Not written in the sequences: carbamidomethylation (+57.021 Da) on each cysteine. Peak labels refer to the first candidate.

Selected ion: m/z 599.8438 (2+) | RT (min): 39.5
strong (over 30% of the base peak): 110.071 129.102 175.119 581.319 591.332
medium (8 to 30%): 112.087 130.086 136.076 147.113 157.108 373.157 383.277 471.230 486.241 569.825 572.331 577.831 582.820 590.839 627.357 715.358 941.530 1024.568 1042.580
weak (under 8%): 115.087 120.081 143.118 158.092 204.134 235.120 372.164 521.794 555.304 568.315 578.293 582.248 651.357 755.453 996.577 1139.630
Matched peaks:
| m/z | ion |
|---|---|
| 175.119 | y1 +R |
| 627.357 | y5 |
| 755.453 | y6 +K |
| 941.530 | y7 +W |
| 1042.580 | y8 +T |
| 521.794 | y8²⁺ |
| 572.331 | b4 |
| 1024.568 | b8 |
| 157.108 | y1-H2O |
| 158.092 | y1-NH3 |
| 555.304 | b4-NH3 |
| 996.577 | a8 |
| 590.839 | precursor-H2O²⁺ |
| 591.332 | precursor-NH3²⁺ |
| 112.087 | imm R-NH3 |
Potential peptides:
1) RTWKPNLQR: 99%
Modifications: none; Error: -0.0 ppm; Share of listed intensity explained: 50%; Taxon: Dehalobacter restrictus; Measured neutral mass: 1197.673 Da; Order not fixed by the main ion series: P5-Q8

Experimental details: Digestion protease: trypsin. The measurements used Orbitrap Exploris 480 as the mass spectrometer and HCD for fragmentation.